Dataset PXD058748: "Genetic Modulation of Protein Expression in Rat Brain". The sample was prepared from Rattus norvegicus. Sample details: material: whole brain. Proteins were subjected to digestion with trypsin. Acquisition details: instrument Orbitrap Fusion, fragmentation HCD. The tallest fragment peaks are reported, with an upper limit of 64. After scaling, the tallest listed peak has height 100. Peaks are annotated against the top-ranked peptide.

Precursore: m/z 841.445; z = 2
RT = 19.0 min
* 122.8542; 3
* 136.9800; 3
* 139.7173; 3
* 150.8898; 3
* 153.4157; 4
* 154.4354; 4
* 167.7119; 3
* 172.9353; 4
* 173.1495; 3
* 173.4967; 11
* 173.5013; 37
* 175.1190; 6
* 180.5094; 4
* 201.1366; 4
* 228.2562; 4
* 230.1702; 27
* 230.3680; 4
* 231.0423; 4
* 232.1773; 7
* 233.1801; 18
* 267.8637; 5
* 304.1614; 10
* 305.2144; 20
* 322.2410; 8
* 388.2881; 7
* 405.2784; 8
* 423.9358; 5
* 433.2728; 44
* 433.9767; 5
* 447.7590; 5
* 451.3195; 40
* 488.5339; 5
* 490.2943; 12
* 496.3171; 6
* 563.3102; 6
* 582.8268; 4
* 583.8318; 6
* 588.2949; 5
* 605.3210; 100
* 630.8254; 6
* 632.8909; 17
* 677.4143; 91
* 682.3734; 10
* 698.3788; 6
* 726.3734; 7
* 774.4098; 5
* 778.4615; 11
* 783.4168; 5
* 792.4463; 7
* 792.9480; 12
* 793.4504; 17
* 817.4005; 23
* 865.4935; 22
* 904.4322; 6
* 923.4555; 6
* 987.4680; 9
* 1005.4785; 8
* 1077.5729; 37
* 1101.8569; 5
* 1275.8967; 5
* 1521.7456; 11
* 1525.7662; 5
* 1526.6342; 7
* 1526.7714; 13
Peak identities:
- 451.3195: y1
- 677.4143: y3
- 778.4615: y4
- 865.4935: y5
- 1077.5729: y7
- 433.2728: b1
- 490.2943: b2
- 605.3210: b3
- 817.4005: b5
- 904.4322: b6
- 1005.4785: b7
- 588.2949: b3-NH3
- 987.4680: b7-H2O
- 405.2784: a1
- 305.2144: whole tag
Best hit: [+304.2071]-QGDPDSTPEK[+304.2071]
Certainty: 99%
Formula: C59[13C]14H118N14[15N]4O26; Monoisotopic mass: 1680.8816 Da; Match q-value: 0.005; Organism: Rattus norvegicus; Neutral mass: 1680.875 Da